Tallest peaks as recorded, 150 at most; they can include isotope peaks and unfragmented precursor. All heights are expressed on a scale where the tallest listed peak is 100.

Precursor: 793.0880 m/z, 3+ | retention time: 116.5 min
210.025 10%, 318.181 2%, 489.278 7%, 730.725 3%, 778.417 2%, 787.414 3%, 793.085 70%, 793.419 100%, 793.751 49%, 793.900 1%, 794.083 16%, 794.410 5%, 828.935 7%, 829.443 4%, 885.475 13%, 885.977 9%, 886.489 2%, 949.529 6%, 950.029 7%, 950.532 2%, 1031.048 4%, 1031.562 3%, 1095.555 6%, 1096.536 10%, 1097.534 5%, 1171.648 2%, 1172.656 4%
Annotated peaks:
- 489.28: y4
- 778.42: y14 2+
- 828.94: y15 2+ +T
- 885.48: y16 2+ +L
- 949.53: y17 2+ +K
- 1031.05: y18 2+ +Y
- 1171.65: b11-NH3
- 787.41: p-NH3 3+
- 793.09: p 3+
- 793.42: p 3+ isotope
- 793.75: p 3+ 2nd isotope
- 794.08: p 3+ 3rd isotope
- 829.44: y15 2+ isotope
- 885.98: y16 2+ isotope
- 950.03: y17 2+ isotope
- 950.53: y17 2+ 2nd isotope
Proposed sequence: STGAYKLTLRPGNDTVVDVQSR
Certainty: good, 90%
Elemental formula: C101H169N31O35
Bonds covered: 6 of 21
Protein match: Glucans biosynthesis protein G (opgG, Q88D03)
Protein positions: 209-230
Species: Pseudomonas putida
Order not shown by the fragments: S1-A4, L9-D18, V19-R22

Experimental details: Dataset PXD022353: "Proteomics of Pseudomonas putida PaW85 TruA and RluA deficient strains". Sample species: Pseudomonas putida KT2440. The sample: strain: PaW85 (KT2440 isogenic); material: whole cells; genotype: rluA deletion; medium: M9 glucose + casamino acids; time: mid-log phase. Proteins were cut into peptides with trypsin. Data acquired on LTQ Orbitrap XL.